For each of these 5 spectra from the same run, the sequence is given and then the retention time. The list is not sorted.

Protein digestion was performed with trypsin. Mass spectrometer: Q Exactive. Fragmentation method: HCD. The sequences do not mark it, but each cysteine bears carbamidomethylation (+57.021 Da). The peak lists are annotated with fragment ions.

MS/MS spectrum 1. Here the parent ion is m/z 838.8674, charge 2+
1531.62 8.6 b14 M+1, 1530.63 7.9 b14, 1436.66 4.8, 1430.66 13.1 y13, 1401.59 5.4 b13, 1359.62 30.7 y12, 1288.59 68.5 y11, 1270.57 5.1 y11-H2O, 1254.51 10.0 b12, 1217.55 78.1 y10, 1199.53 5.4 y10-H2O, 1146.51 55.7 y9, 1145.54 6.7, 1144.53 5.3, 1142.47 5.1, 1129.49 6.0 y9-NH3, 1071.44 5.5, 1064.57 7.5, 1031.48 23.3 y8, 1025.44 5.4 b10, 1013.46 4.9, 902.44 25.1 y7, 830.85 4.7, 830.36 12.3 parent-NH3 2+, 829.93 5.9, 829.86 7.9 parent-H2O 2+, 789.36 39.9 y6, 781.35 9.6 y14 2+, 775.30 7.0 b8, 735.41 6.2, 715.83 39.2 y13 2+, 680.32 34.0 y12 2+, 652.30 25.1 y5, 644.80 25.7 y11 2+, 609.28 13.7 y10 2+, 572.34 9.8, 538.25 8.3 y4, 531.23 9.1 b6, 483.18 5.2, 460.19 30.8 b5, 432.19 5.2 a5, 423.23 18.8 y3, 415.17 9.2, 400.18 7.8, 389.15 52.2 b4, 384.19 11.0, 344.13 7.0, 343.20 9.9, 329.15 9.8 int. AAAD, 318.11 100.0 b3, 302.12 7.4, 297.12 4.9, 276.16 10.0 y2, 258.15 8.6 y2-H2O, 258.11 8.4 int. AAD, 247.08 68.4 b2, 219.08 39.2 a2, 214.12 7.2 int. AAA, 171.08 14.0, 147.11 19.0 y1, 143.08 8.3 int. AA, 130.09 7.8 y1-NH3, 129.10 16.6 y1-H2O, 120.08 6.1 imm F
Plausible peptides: {"DMAAAADELHNDFEK": 0.99}
Retention time: 66.0 min

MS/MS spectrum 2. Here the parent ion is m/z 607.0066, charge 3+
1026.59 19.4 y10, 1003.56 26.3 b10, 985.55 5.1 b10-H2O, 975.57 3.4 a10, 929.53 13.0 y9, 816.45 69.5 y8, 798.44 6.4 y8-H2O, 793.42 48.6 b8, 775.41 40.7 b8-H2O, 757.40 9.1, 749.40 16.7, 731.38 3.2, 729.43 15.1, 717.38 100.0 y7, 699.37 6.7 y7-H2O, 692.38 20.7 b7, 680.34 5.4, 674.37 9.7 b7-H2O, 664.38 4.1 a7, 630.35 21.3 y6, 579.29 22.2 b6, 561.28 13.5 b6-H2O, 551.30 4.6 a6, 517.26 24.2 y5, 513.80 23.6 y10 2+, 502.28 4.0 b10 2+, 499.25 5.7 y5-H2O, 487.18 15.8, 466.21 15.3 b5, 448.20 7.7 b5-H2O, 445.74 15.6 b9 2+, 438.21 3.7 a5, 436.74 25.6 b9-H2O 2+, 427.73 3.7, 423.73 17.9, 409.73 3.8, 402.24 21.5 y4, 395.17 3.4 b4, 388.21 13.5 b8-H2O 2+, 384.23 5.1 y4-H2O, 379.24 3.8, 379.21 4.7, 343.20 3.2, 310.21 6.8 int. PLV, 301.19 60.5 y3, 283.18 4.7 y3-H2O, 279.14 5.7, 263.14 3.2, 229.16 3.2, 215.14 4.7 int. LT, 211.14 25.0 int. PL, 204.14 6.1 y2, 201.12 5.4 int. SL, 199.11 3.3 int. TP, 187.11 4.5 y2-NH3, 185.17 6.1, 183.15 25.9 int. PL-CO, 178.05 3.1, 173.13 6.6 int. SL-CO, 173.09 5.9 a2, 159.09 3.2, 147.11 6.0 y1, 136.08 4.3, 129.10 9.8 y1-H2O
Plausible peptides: {"EAGHAILTPLVSLDTPGK": 0.99}
Retention time: 71.1 min

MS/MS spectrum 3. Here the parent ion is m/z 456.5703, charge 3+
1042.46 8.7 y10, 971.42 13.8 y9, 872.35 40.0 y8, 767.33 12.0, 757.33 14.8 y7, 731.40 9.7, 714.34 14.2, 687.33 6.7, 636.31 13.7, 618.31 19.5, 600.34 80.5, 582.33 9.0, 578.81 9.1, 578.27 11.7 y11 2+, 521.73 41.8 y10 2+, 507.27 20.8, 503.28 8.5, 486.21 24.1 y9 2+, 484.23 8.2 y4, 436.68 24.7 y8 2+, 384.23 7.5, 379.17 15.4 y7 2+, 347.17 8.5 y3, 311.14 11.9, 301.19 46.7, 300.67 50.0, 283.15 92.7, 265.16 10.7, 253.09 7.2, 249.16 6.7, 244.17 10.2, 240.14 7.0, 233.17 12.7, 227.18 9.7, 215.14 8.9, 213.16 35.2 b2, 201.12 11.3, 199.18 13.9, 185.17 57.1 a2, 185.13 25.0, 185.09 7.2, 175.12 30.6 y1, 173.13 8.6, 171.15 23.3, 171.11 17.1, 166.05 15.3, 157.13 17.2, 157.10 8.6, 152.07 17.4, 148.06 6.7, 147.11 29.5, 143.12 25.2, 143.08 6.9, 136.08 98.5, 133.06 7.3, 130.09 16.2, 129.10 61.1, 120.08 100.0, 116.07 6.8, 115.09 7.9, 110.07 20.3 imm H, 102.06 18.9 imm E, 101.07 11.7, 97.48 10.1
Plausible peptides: {"VLIAVDGSEHGDR": 0.99}
Retention time: 47.7 min

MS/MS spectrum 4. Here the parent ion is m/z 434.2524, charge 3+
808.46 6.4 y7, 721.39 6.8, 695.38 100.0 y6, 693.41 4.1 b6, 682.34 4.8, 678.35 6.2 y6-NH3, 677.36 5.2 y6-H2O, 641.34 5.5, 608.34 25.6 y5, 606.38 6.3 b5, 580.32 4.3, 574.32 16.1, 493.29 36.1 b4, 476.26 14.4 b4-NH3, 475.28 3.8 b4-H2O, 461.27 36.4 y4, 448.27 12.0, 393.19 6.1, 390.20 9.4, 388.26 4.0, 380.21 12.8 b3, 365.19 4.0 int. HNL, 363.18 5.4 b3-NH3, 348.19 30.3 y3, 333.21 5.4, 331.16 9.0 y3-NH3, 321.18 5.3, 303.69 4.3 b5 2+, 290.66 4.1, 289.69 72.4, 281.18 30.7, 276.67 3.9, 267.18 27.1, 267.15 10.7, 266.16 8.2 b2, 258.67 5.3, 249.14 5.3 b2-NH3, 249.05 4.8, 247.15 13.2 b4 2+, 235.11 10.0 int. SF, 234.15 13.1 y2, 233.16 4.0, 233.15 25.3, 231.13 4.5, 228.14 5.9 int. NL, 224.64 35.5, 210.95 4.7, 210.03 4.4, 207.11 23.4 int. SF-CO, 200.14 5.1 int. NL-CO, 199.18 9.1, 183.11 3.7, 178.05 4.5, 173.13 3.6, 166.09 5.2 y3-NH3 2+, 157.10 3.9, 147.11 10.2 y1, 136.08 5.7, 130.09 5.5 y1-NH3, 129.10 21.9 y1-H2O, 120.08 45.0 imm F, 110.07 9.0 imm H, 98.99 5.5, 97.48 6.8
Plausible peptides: {"KHNLISFINSK": 0.99}
Retention time: 59.6 min

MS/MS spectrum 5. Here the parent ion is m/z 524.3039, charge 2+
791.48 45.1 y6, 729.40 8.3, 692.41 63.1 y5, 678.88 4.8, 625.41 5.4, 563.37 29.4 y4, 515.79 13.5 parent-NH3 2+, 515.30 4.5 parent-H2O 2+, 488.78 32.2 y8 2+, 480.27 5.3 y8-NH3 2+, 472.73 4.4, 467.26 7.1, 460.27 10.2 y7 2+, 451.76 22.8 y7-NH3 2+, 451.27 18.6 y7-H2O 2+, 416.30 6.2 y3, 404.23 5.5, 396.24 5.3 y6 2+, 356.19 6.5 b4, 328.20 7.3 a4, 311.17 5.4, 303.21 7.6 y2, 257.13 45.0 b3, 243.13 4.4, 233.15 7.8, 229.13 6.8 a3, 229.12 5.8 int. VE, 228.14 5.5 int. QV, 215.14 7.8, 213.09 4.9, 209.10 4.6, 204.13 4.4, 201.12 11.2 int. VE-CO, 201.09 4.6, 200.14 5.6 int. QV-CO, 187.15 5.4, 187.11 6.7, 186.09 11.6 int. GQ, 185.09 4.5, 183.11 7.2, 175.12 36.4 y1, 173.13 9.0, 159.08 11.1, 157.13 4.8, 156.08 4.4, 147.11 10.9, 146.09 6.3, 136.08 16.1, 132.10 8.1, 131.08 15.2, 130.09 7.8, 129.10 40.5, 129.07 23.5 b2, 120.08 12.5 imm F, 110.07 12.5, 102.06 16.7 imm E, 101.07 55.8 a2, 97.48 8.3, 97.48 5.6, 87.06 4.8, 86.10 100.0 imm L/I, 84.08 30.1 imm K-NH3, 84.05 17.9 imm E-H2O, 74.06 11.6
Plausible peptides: {"AGQVEFLKR": 0.99}
Retention time: 48.0 min